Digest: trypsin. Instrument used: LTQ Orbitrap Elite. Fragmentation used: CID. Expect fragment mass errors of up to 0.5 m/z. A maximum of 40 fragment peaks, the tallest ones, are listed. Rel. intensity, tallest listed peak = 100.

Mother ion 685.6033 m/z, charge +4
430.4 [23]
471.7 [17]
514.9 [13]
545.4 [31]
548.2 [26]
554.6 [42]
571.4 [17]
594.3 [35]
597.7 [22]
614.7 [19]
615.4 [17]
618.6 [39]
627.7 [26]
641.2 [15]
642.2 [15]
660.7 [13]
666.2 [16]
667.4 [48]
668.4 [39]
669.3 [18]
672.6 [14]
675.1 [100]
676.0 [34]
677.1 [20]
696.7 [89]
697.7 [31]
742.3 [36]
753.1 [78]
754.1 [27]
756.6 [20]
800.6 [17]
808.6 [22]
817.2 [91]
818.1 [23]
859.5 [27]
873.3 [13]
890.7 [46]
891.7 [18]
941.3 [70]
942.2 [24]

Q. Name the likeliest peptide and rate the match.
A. KHSYPFVTFQLYSLIDHDYIPR
Reliability: almost certain

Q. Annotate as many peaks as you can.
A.
430.4	b7²⁺
514.9	y8²⁺
548.2	y4
554.6	b9²⁺
571.4	y9²⁺ or b14³⁺
594.3	y14³⁺
618.6	b10²⁺
675.1	b11²⁺
696.7	y11²⁺
742.3	y18³⁺ or b6-H2O
753.1	y12²⁺
756.6	b12²⁺
817.2	y13²⁺
859.5	b7
890.7	y14²⁺
941.3	y15²⁺

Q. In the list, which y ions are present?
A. y4, y8, y11, y12, y13, y14 and y15.

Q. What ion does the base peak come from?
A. m/z 675.1 represents b11²⁺, namely the first 11 residues (KHSYPFVTFQL), charge 2+.

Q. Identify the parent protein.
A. NXPE family member 1 (NXPE1, Q8N323), residues 400 to 421.